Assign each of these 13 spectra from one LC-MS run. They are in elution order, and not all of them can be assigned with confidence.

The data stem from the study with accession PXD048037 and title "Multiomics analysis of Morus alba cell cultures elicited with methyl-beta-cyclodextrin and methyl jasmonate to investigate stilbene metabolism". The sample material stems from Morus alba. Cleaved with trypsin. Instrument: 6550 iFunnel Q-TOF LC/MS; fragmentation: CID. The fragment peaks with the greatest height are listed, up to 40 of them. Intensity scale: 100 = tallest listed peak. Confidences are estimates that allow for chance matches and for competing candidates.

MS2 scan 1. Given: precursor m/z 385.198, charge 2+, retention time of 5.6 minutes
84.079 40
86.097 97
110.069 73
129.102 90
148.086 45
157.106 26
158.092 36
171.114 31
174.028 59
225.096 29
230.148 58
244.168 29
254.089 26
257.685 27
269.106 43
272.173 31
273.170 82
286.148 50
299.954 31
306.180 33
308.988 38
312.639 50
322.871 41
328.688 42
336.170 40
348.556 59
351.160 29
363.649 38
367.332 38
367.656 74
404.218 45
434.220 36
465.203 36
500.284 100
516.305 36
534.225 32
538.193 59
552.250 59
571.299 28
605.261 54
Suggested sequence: (+27.99)-GLHESAK
Chance of being right: 70%
Peak annotations:
86.097 L/I immonium
110.069 H immonium
129.102 y1-H2O
171.114 a2
286.148 y5++
336.170 b3
434.220 y4
465.203 b4
534.225 b5-H2O
552.250 b5
571.299 y5
605.261 b6-H2O

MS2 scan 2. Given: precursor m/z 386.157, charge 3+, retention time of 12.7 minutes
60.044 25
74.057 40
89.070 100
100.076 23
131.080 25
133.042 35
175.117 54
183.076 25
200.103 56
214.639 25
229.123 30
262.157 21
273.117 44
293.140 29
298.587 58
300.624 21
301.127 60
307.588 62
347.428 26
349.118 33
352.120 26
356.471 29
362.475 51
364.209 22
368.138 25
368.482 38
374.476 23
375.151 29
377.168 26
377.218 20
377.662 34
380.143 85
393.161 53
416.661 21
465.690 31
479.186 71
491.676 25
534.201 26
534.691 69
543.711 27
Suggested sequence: unknown

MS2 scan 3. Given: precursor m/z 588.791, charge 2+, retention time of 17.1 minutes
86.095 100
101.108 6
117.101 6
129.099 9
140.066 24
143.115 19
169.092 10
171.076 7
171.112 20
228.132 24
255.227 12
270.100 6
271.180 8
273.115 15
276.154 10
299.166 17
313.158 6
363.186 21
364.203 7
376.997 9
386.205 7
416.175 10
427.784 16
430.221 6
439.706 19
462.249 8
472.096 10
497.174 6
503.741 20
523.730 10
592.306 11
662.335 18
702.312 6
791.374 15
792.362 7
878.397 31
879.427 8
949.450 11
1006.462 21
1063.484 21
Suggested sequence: IGGASEAEVSEK
Chance of being right: 75%
Peak annotations:
86.095 L/I immonium
101.108 K immonium
171.112 b2
228.132 b3
276.154 y2
299.166 b4
363.186 y3
386.205 b5
439.706 y8++
462.249 y4
503.741 y10++
523.730 y11-NH3++
662.335 y6
791.374 y7
878.397 y8
949.450 y9
1006.462 y10
1063.484 y11

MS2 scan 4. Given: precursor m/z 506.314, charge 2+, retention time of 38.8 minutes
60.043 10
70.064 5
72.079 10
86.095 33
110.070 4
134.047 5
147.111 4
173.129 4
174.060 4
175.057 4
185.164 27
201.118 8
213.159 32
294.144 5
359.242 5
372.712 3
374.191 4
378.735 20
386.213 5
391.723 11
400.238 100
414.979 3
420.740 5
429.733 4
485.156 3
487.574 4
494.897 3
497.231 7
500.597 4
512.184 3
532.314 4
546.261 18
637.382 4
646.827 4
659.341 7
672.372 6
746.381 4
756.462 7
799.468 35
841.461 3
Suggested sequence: no peptide assigned

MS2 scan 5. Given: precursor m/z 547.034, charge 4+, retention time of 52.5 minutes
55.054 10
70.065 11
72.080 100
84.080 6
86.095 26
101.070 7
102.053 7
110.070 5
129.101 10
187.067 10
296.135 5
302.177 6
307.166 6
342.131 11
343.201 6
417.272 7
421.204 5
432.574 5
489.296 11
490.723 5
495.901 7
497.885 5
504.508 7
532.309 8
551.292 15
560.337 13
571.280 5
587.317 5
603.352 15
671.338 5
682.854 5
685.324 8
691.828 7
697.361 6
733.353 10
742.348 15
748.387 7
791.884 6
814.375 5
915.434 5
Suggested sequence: GTHFEIEVKPEDTVADVK(+43.01)K
Chance of being right: 30%
Peak annotations:
70.065 P immonium
72.080 V immonium
84.080 K-NH3 immonium
86.095 L/I immonium
110.070 H immonium
129.101 y1-H2O
296.135 b3
302.177 y5++
342.131 internal-PED
343.201 y6-NH3++
532.309 y4
603.352 y5
685.324 b6
691.828 b12++
733.353 b13-H2O++
742.348 b13++
791.884 b14++
814.375 b7

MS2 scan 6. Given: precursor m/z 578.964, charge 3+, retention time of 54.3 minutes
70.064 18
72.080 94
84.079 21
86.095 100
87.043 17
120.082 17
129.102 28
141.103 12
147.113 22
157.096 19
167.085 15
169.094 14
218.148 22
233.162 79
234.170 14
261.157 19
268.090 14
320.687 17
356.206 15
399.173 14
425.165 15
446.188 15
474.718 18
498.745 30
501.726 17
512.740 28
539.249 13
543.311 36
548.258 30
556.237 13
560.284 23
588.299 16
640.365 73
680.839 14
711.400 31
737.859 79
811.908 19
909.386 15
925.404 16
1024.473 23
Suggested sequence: unassigned

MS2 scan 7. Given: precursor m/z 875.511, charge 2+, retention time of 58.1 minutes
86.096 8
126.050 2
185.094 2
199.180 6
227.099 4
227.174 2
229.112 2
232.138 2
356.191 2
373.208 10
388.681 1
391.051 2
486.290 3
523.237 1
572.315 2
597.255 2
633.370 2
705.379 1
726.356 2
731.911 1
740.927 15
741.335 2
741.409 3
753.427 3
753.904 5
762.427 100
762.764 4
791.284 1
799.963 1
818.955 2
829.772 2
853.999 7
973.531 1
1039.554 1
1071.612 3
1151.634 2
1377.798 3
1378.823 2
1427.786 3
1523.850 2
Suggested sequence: ILPPSK(+43.01)TNSGIILPEK
Chance of being right: 35%
Peak annotations:
86.096 L/I immonium
199.180 a2
227.099 internal-PE
227.174 b2
356.191 internal-PSK(+43.01)
373.208 y3
486.290 y4
705.379 y13-NH3++
753.427 y14-H2O++
753.904 y14-NH3++
762.427 y14++
818.955 y15++
1071.612 y10
1151.634 b11
1377.798 b13
1523.850 y14

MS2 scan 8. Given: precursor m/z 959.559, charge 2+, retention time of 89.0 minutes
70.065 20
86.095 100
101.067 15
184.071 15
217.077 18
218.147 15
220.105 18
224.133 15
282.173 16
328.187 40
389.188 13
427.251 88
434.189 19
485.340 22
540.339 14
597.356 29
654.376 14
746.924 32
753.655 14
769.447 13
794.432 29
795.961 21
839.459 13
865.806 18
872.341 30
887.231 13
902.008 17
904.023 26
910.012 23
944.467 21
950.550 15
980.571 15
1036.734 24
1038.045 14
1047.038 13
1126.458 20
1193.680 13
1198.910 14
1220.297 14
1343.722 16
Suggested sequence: (+27.99)-SVLVLGGAGGVGTHIIQLAK
Chance of being right: 90%
Monoisotopic mass: 1917.1047 Da
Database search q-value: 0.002
Order not shown by the fragments: S1-L3, G12-Q17, A19-K20
Peak annotations:
86.095 L/I immonium
218.147 y2
328.187 b3
427.251 b4
540.339 b5
597.356 b6
654.376 b7
794.432 b17++
795.961 y17++
839.459 b10
950.550 p-H2O++
980.571 y9
1193.680 y12

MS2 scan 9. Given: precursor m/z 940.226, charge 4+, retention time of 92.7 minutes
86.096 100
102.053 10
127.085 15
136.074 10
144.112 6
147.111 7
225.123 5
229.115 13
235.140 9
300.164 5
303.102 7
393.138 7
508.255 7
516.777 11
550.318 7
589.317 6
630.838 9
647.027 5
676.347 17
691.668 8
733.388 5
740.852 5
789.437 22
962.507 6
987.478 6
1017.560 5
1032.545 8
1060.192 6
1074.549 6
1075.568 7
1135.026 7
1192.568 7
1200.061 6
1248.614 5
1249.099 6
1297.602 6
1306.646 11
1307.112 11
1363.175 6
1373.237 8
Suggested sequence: unknown

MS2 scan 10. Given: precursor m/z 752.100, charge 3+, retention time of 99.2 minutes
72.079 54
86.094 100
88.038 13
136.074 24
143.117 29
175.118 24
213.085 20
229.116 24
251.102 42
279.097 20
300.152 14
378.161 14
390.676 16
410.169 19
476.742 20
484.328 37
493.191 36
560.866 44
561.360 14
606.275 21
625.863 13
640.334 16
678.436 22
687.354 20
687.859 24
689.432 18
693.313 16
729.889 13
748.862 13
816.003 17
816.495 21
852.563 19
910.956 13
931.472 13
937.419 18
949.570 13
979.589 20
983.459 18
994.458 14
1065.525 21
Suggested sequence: DYVDISIAVGTPK(+43.01)GLVVPVLR
Chance of being right: 90%
Monoisotopic mass: 2253.2733 Da
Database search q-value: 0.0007
Order not shown by the fragments: D1-Y2, I7-A8, V9-T11, P12-K13, G14-V17, P18-L20
Peak annotations:
72.079 V immonium
86.094 L/I immonium
88.038 a1
136.074 Y immonium
175.118 y1
229.116 internal-DI
251.102 a2
279.097 b2
378.161 b3
484.328 y4
493.191 b4
560.866 y10++
606.275 b5
689.432 y13++
693.313 b6
816.003 y16-H2O++
816.495 y16-NH3++
852.563 y8
979.589 y19-H2O++

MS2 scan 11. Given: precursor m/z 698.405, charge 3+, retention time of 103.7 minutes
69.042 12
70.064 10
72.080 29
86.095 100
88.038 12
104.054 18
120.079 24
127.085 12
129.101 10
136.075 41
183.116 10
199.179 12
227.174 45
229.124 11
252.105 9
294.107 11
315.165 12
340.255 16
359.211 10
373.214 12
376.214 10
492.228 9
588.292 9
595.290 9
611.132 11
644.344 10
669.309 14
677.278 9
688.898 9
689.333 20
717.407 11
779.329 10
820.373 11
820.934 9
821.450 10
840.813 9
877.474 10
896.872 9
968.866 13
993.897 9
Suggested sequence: not identified

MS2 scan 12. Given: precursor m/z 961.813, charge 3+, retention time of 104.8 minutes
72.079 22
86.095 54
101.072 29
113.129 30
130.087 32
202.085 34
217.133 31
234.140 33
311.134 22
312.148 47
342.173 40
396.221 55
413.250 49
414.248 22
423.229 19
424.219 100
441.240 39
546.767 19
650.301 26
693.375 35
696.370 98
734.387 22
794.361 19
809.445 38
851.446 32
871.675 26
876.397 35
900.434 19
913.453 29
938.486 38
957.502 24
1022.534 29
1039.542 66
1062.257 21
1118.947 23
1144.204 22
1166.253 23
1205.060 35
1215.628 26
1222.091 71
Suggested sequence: GLNGVPDVVECSFVQSNVTELPFFASK
Chance of being right: 90%
Monoisotopic mass: 2882.4160 Da
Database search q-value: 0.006
Order not shown by the fragments: G1-G4, P6-V9, E10-V14, Q15-V18, P22-A25, S26-K27
Peak annotations:
72.079 V immonium
86.095 L/I immonium
130.087 y1-NH3
234.140 y2
342.173 b4
396.221 y7-H2O++
423.229 b5-H2O
424.219 b5-NH3
441.240 b5
696.370 y6
734.387 y13++
809.445 y7
851.446 b9
938.486 y8
1022.534 y9-NH3
1039.542 y9
1222.091 y22++

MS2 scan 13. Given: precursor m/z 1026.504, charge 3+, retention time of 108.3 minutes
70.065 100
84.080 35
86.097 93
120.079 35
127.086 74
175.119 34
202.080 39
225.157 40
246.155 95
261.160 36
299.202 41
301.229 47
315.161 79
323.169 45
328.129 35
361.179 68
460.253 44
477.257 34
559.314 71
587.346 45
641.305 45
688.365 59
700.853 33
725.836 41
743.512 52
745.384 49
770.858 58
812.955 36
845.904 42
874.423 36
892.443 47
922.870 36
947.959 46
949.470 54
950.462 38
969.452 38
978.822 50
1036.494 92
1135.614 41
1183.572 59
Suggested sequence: not identified